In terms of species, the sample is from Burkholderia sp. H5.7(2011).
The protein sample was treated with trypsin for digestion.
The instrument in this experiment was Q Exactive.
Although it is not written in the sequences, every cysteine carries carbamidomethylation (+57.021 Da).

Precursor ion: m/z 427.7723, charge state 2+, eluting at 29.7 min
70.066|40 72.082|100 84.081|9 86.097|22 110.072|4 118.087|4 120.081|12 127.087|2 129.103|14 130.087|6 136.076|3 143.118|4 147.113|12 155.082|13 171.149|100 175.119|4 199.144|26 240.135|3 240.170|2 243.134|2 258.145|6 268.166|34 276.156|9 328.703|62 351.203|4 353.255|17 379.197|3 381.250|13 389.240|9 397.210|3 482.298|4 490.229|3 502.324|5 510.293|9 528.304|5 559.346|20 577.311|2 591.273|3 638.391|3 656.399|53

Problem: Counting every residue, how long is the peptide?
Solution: Number of residues: 8.

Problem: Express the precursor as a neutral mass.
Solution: Using (m/z − 1.00728) × 2, the mass is 853.530 Da.

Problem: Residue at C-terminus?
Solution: Residue: lysine (K).

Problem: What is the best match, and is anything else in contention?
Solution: VVPGLIEK (99%)

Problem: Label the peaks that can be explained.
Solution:
147.113 → y_1
276.156 → y_2
389.240 → y_3
502.324 → y_4
559.346 → y_5
656.399 → y_6
328.703 → y_6(2+)
199.144 → b_2
129.103 → y_1-H2O
130.087 → y_1-NH3
258.145 → y_2-H2O
638.391 → y_6-H2O
171.149 → a_2
127.087 → internal-PG-CO
155.082 → internal-PG
243.134 → internal-IE
268.166 → internal-PGL
381.250 → internal-PGLI
510.293 → internal-PGLIE
70.066 → P immonium
72.082 → V immonium
84.081 → K-NH3 immonium
86.097 → L/I immonium

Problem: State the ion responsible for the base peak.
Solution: The peak at m/z 171.149 is assigned to a_2, which represents the first 2 residues (VV), charge 1+, minus CO.

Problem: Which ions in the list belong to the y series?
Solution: y1, y2, y3, y4, y5 and y6.